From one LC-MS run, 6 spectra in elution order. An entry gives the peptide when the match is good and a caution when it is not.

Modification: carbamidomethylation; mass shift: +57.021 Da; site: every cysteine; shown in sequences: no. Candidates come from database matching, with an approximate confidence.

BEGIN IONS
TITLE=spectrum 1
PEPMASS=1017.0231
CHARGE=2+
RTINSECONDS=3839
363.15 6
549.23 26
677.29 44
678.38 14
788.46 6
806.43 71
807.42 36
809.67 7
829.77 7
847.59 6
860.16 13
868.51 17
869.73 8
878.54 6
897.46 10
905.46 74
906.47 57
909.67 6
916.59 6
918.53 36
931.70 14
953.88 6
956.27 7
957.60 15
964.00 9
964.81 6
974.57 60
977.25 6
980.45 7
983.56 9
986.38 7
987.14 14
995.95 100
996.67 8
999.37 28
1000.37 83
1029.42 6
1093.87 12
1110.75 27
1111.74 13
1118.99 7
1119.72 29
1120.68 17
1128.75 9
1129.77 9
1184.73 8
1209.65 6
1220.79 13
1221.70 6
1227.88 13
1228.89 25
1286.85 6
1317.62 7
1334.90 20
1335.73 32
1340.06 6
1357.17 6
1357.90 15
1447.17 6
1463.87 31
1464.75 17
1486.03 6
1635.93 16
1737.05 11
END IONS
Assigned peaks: 363.15 y3, 549.23 y5, 677.29 y7, 806.43 y8, 905.46 y9, 1119.72 y11, 1220.79 y12, 1334.90 y13, 1463.87 y14, 868.51 y16^2, 1128.75 b10, 1227.88 b11, 788.46 y8-18, 1317.62 y13-17, 897.46 b8-17, 1110.75 b10-18, 1209.65 b11-18, 678.38 y7 iso1, 807.42 y8 iso1, 1120.68 y11 iso1, 1221.70 y12 iso1, 1464.75 y14 iso1
First choice: VVVTK[+43.0058]ENTTIVEGAGETDK 90%
Calculated monoisotopic mass: 2032.0324 Da
Explained intensity: 41%
Taxon: Bacillus subtilis
Order taken from the database: T4-K5, T9-I10, G13-A14, G15-E16, T17-K19

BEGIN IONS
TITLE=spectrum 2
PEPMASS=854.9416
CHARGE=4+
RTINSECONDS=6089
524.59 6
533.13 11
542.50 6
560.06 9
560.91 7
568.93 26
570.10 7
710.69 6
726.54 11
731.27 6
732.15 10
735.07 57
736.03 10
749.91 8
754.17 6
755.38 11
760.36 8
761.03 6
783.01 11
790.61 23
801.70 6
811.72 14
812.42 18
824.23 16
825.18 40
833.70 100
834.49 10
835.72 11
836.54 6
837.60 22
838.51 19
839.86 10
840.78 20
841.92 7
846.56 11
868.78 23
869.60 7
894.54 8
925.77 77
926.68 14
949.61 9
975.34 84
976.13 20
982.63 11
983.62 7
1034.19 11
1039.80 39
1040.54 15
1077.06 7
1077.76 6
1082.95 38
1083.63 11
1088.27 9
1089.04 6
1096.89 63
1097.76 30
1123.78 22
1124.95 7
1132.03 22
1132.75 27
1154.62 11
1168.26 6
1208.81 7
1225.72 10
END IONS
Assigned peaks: -
First choice: unidentified

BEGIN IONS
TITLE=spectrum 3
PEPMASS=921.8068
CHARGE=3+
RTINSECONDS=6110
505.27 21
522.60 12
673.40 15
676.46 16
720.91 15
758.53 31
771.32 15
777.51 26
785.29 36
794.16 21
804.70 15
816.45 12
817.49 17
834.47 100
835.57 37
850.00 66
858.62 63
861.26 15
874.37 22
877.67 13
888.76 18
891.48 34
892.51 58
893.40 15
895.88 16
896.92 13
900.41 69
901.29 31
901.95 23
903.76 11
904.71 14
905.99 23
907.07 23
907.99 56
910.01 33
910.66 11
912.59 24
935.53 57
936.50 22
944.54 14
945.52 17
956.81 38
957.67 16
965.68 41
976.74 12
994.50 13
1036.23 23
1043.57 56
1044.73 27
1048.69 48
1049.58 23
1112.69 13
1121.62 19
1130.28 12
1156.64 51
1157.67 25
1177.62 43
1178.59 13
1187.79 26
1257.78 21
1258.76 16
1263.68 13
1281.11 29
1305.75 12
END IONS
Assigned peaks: 505.27 y4, 676.46 y5, 777.51 y6, 834.47 y7, 935.53 y8, 1048.69 y9, 1177.62 y10, 1305.75 y12, 804.70 y15^2, 861.26 y16^2, 910.66 y17^2, 944.54 b8, 1043.57 b9, 522.60 b9^2, 1156.64 b10, 1257.78 b11, 758.53 b14^2, 794.16 b15^2, 858.62 b16^2, 965.68 b18^2, 1130.28 b21^2, 1187.79 b22^2, 816.45 y7-18, 720.91 b13-18^2, 905.99 b17-18^2, 835.57 y7 iso1, 936.50 y8 iso1, 1049.58 y9 iso1, 1157.67 b10 iso1, 1178.59 y10 iso1, 1258.76 b11 iso1
First choice: AVIERFNNVLTSNGAEITGTK[+43.0058]DWGK 90%
Calculated monoisotopic mass: 2762.3988 Da
Explained intensity: 52%
Taxon: Bacillus subtilis
Order taken from the database: A1-N8, S12-N13, W23-K25

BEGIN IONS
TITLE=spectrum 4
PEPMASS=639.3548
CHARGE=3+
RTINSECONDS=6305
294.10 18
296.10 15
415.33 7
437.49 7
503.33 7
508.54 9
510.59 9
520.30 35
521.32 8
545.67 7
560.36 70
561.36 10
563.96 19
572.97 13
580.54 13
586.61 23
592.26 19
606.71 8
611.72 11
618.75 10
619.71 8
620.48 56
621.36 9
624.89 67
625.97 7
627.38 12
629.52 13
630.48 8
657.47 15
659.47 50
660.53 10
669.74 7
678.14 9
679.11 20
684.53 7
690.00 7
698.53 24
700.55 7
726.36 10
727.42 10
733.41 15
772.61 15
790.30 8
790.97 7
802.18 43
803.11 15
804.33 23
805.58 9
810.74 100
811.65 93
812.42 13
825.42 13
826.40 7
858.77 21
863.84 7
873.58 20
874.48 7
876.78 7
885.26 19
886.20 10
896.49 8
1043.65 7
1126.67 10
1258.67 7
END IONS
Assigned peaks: 503.33 y4, 560.36 y5, 659.47 y6, 772.61 y7, 873.58 y8, 437.49 y8^2, 1126.67 y11, 592.26 y12^2, 678.14 y13^2, 802.18 y15^2, 858.77 y16^2, 415.33 b4, 733.41 b6, 1043.65 b10, 629.52 b12^2, 679.11 b13^2, 620.48 b12-18^2, 698.53 b14-18^2, 563.96 y11^2 or b11-18^2, 572.97 b11^2 or y16^3, 561.36 y5 iso1, 660.53 y6 iso1, 874.48 y8 iso1
First choice: AEITFK[+43.0058]GGPVTLVGQEVK 85%
Calculated monoisotopic mass: 1915.0415 Da
Explained intensity: 41%
Taxon: Bacillus subtilis
Order taken from the database: A1-E2, G8-V10, Q15-K18

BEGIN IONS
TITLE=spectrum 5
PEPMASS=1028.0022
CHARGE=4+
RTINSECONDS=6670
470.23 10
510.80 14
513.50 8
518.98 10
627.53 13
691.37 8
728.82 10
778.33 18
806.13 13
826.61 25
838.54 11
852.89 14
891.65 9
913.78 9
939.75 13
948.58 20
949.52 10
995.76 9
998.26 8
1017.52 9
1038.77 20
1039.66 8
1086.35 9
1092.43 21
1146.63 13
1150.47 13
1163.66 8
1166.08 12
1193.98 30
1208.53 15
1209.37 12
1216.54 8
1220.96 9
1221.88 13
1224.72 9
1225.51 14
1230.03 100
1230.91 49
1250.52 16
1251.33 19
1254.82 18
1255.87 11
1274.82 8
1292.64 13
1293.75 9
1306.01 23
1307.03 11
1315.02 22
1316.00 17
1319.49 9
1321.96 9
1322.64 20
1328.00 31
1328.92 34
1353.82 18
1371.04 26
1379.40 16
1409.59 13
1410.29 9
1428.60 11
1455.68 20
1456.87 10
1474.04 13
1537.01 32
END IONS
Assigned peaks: 691.37 y5, 778.33 y6, 891.65 y7, 948.58 y8, 1163.66 y10, 1292.64 y11, 1455.68 y12, 826.61 y14^2, 1150.47 y19^2, 1250.52 y21^2, 1315.02 y22^2, 1428.60 y24^2, 995.76 y25^3, 513.50 b4, 627.53 b5, 838.54 b7, 939.75 b8, 1038.77 b9, 1254.82 b11, 1353.82 b12, 806.13 b14^2, 1092.43 b19^2, 1166.08 b20^2, 1230.03 b21^2, 1328.00 b23^2, 1409.59 b24^2, 1474.04 b25^2, 1224.72 b32^3, 1017.52 y9-18, 1146.63 y10-17, 1274.82 y11-18, 1220.96 b21-18^2, 728.82 b19^3 or y12^2, 1193.98 y20^2 or y31-18^3, 949.52 y8 iso1, 1039.66 b9 iso1, 1255.87 b11 iso1, 1293.75 y11 iso1, 1456.87 y12 iso1
First choice: [+43.0058]-SLLRNPNTVSEVQELSESRFQPVYEQSGLSHDYEK 85%
Calculated monoisotopic mass: 4107.9774 Da
Explained intensity: 61%
Taxon: Bacillus subtilis
Order taken from the database: S1-R4, P6-N7, L15-S16, E17-R19, P22-V23, Q26-S27, H31-D32, Y33-K35

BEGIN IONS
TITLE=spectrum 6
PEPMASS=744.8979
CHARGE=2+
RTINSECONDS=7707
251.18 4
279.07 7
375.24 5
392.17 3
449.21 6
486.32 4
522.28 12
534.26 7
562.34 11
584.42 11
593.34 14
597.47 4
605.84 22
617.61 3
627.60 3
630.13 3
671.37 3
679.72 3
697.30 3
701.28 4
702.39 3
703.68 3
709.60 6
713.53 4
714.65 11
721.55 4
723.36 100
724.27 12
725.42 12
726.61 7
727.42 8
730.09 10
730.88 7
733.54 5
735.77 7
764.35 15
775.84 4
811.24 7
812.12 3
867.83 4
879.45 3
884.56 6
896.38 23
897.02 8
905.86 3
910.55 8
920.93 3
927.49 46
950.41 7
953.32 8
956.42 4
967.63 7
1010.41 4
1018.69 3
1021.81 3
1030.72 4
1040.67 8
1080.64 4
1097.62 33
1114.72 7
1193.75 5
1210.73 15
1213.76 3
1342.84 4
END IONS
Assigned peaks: 375.24 y3, 522.28 y4, 593.34 y5, 764.35 y6, 927.49 y7, 1040.67 y8, 1097.62 y9, 1210.73 y10, 605.84 y10^2, 671.37 y11^2, 279.07 b2, 392.17 b3, 449.21 b4, 562.34 b5, 725.42 b6, 896.38 b7, 967.63 b8, 1114.72 b9, 1213.76 b10, 1342.84 b11, 910.55 y7-17, 1080.64 y9-17, 1193.75 y10-17, 879.45 b7-17, 950.41 b8-17, 251.18 a2, 534.26 a5, 726.61 b6 iso1
First choice: FMLGLYK[+43.0058]AFVEK 90%
Calculated monoisotopic mass: 1487.7847 Da
Explained intensity: 52%
Taxon: Bacillus subtilis
Order taken from the database: none

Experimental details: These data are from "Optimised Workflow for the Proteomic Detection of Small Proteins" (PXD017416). Source organism: Bacillus subtilis subsp. subtilis str. 168. Experimental condition: strain: 168 trp+; material: cells; extract: Lys-C digest; method: LTQ Orbitrap Elite, CID. Fragmentation: CID. Low-resolution MS/MS; allow 0.5 m/z on fragment masses.